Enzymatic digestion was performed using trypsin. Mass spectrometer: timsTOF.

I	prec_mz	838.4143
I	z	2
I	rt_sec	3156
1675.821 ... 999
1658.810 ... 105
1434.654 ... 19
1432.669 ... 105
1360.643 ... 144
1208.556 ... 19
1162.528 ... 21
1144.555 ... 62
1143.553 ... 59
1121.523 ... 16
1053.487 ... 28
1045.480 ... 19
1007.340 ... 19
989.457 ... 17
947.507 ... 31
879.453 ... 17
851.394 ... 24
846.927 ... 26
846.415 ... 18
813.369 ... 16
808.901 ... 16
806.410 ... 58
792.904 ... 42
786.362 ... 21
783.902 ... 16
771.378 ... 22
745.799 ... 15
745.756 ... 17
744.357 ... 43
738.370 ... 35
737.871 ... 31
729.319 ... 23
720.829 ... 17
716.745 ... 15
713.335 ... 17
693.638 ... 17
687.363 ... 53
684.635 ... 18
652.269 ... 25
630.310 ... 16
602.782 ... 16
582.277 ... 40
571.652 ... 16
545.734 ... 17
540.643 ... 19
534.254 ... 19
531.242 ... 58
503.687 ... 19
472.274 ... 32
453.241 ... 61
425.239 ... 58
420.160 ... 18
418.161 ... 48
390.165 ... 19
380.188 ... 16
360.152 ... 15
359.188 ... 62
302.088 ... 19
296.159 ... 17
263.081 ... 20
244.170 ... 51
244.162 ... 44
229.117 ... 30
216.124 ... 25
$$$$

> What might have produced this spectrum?
TTIHEM[+15.9949]FLNTLDPK [near certain]

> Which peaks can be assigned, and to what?
244.162 y2, 359.188 y3, 472.274 y4, 687.363 y6, 947.507 y8, 1360.643 y11, 453.241 b4, 582.277 b5, 729.319 b6, 989.457 b8, 602.782 b10(2+), 1432.669 b12, 806.410 precursor-CH4SO(2+), 1675.821 precursor, 380.188 internal IHE

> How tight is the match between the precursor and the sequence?
Calc. m/z 838.4216, error -8.7 ppm.

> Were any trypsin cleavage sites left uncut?
No missed sites.

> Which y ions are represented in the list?
y2, y3, y4, y6, y8 and y11.